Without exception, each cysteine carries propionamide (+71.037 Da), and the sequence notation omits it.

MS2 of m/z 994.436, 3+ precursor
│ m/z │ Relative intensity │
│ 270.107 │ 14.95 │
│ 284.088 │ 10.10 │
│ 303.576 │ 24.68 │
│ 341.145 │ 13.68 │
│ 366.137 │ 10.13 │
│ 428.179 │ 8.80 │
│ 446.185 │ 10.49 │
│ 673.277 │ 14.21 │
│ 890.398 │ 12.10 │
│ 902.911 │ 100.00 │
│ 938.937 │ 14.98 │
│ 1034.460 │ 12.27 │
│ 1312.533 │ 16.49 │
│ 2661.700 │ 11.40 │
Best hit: [Acetyl]-ASSASSSAAGAEGTPPAQVDYGSYYSQSSR
P(correct): 0.60
Identified fragments:
- b3-H2O+, 270.11
- b4-H2O+, 341.15
- b5-H2O+, 428.18
- b5+, 446.19
- b8-H2O+, 673.28
- b11+, 890.40
- y16++, 902.91
- y9+, 1034.46
- y11+, 1312.53

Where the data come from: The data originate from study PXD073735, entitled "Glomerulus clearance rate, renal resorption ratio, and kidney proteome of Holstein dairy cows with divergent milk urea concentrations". Species of origin: Bos taurus. Conditions of this sample: strain: German Holstein; material: kidney cortex and medulla; medium: total mixed ration, 15% crude protein. Digest: trypsin. The instrument used was Q Exactive HF.